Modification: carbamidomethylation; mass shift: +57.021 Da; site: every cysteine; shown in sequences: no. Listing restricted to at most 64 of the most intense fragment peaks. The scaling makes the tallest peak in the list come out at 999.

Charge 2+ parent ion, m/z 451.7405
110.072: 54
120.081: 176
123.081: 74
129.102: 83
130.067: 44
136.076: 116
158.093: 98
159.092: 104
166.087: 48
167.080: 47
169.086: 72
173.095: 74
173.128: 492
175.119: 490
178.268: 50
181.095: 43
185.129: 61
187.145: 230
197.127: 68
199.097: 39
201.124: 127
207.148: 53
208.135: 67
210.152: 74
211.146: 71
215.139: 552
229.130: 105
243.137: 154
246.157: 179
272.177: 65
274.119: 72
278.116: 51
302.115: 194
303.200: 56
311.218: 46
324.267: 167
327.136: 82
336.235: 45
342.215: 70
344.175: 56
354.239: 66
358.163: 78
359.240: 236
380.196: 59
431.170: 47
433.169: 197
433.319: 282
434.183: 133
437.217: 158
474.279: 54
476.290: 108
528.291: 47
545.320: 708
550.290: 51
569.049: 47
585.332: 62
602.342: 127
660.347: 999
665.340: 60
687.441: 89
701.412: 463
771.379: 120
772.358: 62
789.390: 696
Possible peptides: {"LEDWLAR": "very high"}
Mods: none | Formula: C41H63N11O12 | Calculated mass: 901.4658 Da | Precursor error: +0.8 ppm | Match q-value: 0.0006 | Precursor neutral mass: 901.466 Da | Stretches of unproven order: none
Labelled peaks: y1 = 175.119 | y2 = 246.157 | y3 = 359.240 | y4 = 545.320 | y5 = 660.347 | y6 = 789.390 | b2 = 243.137 | b3 = 358.163 | y1-NH3 = 158.093 | y2-NH3 = 229.130 | y3-NH3 = 342.215 | y4-NH3 = 528.291 | y6-H2O = 771.379 | y6-NH3 = 772.358 | a2 = 215.139 | internal LA = 185.129 | internal DW-CO = 274.119 | internal DW = 302.115 | W immonium = 159.092

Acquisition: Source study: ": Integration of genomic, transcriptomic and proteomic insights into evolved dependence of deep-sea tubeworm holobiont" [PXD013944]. Sample details: organism: Paraescarpia echinospica with endosymbiont; material: trophosome; setting: deep-sea cold seep. Enzyme used for proteolysis: trypsin. Instrument: LTQ Orbitrap.